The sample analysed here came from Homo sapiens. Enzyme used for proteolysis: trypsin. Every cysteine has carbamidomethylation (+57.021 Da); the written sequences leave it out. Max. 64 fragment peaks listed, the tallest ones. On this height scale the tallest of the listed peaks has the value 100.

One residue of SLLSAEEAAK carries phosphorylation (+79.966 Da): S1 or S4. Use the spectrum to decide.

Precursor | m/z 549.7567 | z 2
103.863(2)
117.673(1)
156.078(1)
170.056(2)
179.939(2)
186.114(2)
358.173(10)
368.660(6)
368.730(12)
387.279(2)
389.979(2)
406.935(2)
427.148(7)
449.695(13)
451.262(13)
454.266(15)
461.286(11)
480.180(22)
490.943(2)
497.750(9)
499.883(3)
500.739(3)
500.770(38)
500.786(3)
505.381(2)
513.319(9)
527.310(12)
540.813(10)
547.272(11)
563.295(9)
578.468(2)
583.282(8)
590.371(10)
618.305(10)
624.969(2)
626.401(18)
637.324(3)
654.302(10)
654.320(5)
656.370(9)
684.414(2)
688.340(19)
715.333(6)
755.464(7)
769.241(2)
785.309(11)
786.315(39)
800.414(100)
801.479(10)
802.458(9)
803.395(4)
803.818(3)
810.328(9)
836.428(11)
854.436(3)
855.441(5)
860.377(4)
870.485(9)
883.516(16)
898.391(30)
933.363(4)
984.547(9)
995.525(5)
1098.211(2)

The ions y8^2+ at 449.695, y7 at 785.309 and y8 at 898.391 fit S4 and not S1. The site is S4, that is, SLLS(ph)AEEAAK.

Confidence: 99%
Identified fragments: 449.695 (y8^2+), 454.266 (b5-98), 500.770 (prec-98^2+), 547.272 (y5), 618.305 (y6), 785.309 (y7), 800.414 (y8-98), 810.328 (b7), 898.391 (y8)